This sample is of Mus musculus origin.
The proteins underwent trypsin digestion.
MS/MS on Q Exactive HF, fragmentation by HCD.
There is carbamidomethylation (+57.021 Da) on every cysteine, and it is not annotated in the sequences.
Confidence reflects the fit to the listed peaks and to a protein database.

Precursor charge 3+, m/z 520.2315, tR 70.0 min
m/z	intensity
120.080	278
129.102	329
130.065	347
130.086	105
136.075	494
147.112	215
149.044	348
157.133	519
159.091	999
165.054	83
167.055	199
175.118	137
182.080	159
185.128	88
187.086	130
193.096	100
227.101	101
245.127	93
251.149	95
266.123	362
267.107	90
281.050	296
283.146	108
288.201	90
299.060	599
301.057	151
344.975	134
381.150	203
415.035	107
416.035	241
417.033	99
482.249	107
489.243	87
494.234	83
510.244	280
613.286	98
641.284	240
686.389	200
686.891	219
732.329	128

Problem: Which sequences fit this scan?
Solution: AGHPFMWNEHLGY (0.99)

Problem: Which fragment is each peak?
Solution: 120.080 = imm. F, 136.075 = imm. Y, 159.091 = imm. W, 182.080 = y1, 245.127 = y4++, 266.123 = b3, 381.150 = internal-NEH, 482.249 = a5, 489.243 = y4, 494.234 = internal-NEHL, 510.244 = b5, 613.286 = a6, 641.284 = b6, 732.329 = y6

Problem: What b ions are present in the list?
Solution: b3, b5 and b6.